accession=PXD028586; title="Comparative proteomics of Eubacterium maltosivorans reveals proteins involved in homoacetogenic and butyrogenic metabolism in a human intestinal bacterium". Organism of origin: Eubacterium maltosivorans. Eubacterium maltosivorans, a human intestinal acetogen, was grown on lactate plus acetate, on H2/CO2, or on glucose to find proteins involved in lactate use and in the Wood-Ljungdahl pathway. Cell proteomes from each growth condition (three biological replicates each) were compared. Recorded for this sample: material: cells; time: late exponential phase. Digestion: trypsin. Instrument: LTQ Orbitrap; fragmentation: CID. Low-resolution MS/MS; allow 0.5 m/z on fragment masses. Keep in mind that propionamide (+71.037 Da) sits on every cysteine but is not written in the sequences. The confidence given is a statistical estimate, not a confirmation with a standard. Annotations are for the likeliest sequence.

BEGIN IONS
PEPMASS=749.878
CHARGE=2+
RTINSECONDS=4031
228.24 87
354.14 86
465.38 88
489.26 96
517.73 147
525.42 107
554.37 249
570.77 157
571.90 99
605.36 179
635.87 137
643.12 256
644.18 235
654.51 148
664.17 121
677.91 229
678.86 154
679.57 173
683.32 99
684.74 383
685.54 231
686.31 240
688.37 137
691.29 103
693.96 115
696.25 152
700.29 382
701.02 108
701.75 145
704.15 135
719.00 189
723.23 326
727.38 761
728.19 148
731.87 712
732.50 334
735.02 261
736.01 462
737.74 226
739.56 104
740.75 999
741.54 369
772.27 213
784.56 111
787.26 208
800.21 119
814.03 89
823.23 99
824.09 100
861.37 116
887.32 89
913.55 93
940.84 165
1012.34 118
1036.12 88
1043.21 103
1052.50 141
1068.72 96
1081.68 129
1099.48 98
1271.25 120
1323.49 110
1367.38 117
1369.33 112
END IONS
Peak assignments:
b2 228.24
y7 727.38
y7 iso1 728.19
precursor-H2O²⁺ 740.75
b7 772.27
b10 1081.68
Possible identities:
  NIDDTNVPIVGDAR: 90%
Calculated mass: 1497.7423 Da | Share of listed intensity explained: 19% | Bonds covered: 3 of 13 | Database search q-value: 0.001 | Protein: Acetolactate synthase (ilvB, A0A4P9CD69) | Organism: Eubacterium maltosivorans | Neutral mass: 1497.741 Da | Stretches of unproven order: N1-I2, D3-V7, P8-V10, G11-R14